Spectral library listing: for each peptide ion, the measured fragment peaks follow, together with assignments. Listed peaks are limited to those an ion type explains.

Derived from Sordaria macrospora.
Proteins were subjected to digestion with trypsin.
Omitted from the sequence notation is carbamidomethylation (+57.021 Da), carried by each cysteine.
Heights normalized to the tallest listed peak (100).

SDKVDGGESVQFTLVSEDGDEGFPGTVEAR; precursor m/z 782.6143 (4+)
[217.082, 2%] (int. ES)
[245.076, 1%] (int. ED)
[246.155, 6%] (y(2))
[288.083, 1%] (int. DGD)
[359.172, 2%] (int. GFPG)
[375.198, 3%] (y(3))
[417.125, 1%] (int. EDGD)
[430.232, 1%] (b(4))
[474.266, 3%] (y(4))
[545.257, 3%] (b(5))
[575.313, 4%] (y(5))
[614.325, 1%] (y(6)-H2O)
[632.335, 14%] (y(6))
[711.379, 5%] (y(7)-H2O)
[712.368, 2%] (y(7)-NH3)
[729.388, 100%] (y(7))
[788.342, 3%] (b(8))
[857.359, 2%] (b(9)-H2O)
[875.373, 2%] (b(9))
[933.477, 8%] (y(9))
[956.433, 1%] (b(10)-H2O)
[974.436, 5%] (b(10))
[1062.526, 2%] (y(10))
[1084.486, 1%] (b(11)-H2O)
[1102.499, 4%] (b(11))
[1234.565, 2%] (y(12))
[1249.561, 1%] (b(12))
[1332.602, 3%] (b(13)-H2O)
[1349.591, 2%] (y(13))
[1350.623, 3%] (b(13))
[1463.686, 2%] (b(14))
[1562.772, 6%] (b(15))
Probability: 99%